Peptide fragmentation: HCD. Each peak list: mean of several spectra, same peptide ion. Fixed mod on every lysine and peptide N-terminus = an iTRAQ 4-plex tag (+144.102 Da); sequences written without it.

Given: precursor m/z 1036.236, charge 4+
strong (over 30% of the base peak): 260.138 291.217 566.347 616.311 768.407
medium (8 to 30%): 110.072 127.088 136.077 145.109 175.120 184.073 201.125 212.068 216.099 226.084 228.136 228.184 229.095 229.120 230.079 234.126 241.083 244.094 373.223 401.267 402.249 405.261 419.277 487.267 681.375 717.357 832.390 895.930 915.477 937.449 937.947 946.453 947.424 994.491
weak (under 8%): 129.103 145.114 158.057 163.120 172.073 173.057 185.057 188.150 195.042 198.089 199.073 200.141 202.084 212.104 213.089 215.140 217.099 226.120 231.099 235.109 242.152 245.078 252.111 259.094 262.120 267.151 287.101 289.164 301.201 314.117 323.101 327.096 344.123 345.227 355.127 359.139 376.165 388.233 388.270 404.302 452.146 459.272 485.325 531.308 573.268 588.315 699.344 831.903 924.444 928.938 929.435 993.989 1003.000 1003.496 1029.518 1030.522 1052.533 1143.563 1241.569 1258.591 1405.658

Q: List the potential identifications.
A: DINETDDNNTNKQTIVEENNFFDNNFSDFQK (firm, 99%)

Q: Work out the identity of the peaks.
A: 291.217: y1; 419.277: y2; 566.347: y3; 681.375: y4; 768.407: y5; 915.477: y6; 1029.518: y7; 1143.563: y8; 1258.591: y9; 1405.658: y10; 260.138: b1; 373.223: b2; 487.267: b3; 616.311: b4; 717.357: b5; 832.390: b6; 947.424: b7; 831.903: b12²⁺; 895.930: b13²⁺; 946.453: b14²⁺; 1003.000: b15²⁺; 1052.533: b16²⁺; 401.267: y2-H2O; 402.249: y2-NH3; 1241.569: y9-NH3; 699.344: b5-H2O; 937.449: b14-H2O²⁺; 937.947: b14-NH3²⁺; 993.989: b15-H2O²⁺; 994.491: b15-NH3²⁺; 345.227: a2; 459.272: a3; 588.315: a4; 198.089: int. NT-H2O; 200.141: int. IN-CO; 201.125: int. VE-CO; 202.084: int. DN-CO; 213.089: int. ET-H2O; 215.140: int. TI; 216.099: int. NT; 217.099: int. FS-H2O; 226.084: int. NE-H2O; 228.136: int. IN; 229.095: int. NN; 229.120: int. VE; 230.079: int. DN; 231.099: int. ET; 234.126: int. NF-CO; 235.109: int. FS; 241.083: int. EE-H2O; 244.094: int. NE; 259.094: int. EE; 262.120: int. NF; 344.123: int. DNN; 376.165: int. NNF; 145.109: whole tag; 1003.496: b15²⁺ M+1; 1030.522: y7 M+1

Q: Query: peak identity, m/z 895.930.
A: The peak at m/z 895.930 is the ion b13²⁺, which here means the first 13 residues (DINETDDNNTNKQ), charge 2+.

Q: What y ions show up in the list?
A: y1, y2, y3, y4, y5, y6, y7, y8, y9 and y10.

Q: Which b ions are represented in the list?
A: b1, b2, b3, b4, b5, b6, b7, b12, b13, b14, b15 and b16.